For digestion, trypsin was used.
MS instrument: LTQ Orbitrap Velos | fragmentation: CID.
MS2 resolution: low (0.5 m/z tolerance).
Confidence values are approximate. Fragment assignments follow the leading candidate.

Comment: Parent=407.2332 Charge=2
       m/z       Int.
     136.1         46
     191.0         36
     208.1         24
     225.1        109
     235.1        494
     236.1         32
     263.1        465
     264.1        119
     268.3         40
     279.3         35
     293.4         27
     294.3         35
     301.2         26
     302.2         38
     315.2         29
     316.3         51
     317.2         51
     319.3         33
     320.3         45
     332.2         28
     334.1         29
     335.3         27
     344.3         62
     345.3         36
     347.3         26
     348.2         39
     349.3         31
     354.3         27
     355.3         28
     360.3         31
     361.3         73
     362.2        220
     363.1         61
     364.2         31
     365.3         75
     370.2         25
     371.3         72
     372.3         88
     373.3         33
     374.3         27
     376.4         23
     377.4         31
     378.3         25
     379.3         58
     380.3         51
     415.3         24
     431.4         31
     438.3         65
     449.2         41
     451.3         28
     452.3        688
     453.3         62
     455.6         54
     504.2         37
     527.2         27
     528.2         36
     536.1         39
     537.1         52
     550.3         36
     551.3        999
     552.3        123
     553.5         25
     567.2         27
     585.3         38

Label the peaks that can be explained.
365.3 y3 +ALR[+6.0201], 452.3 y4 +S, 551.3 y5 +V, 263.1 b2 +DF, 362.2 b3 +V, 449.2 b4 +S, 347.3 y3-18, 348.2 y3-17, 235.1 a2, 363.1 b3 13C, 453.3 y4 13C, 552.3 y5 13C

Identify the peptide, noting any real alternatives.
DFVSALR[+6.0201] 0.99